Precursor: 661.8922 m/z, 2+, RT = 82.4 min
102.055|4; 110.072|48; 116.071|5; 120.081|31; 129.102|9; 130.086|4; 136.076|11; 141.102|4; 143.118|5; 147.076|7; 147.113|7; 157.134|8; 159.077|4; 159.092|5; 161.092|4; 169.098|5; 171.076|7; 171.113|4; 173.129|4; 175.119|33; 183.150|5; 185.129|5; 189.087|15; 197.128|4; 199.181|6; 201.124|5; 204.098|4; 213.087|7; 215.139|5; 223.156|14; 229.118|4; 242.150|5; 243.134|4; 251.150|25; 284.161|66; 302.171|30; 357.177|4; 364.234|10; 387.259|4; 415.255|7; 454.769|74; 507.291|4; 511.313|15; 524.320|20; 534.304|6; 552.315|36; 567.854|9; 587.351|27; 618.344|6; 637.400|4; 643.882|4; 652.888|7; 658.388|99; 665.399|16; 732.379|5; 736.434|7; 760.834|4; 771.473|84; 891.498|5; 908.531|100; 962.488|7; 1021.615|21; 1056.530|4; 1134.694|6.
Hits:
* STLLHIAGLLER: 99%
Modifications: none | Calculated monoisotopic mass: 1321.7718 Da | Mass error: -1.5 ppm | Share of listed intensity explained: 84% | Order not fixed by the main ion series: S1-T2, G8-E11
Fragment ions: E immonium 102.055, H immonium 110.072, internal-GL-CO 143.118, internal-IA-CO 157.134, a2+ 161.092, b2-H2O+ 171.076, internal-GL 171.113, y1+ 175.119, internal-IA 185.129, b2+ 189.087, internal-TL-H2O 197.128, internal-TL 215.139, internal-LH-CO 223.156, internal-IAG 242.150, internal-LE 243.134, internal-LH 251.150, b3-H2O+ 284.161, b3+ 302.171, internal-LLH 364.234, a4+ 387.259, b4+ 415.255, y8++ 454.769, y9++ 511.313, a5+ 524.320, b5-H2O+ 534.304, b5+ 552.315, y10++ 567.854, y5+ 587.351, a6+ 637.400, p-H2O++ 652.888, y6+ 658.388, b6+ 665.399, b7+ 736.434, y7+ 771.473, y8-NH3+ 891.498, y8+ 908.531, y9+ 1021.615, y10+ 1134.694

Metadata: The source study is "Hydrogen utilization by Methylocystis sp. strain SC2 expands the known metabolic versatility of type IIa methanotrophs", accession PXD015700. Organism(s): Methylocystis hydrogenophila. Recorded for this sample: strain: SC2; material: cells. Protein digestion was performed with trypsin. Recorded on Q Exactive.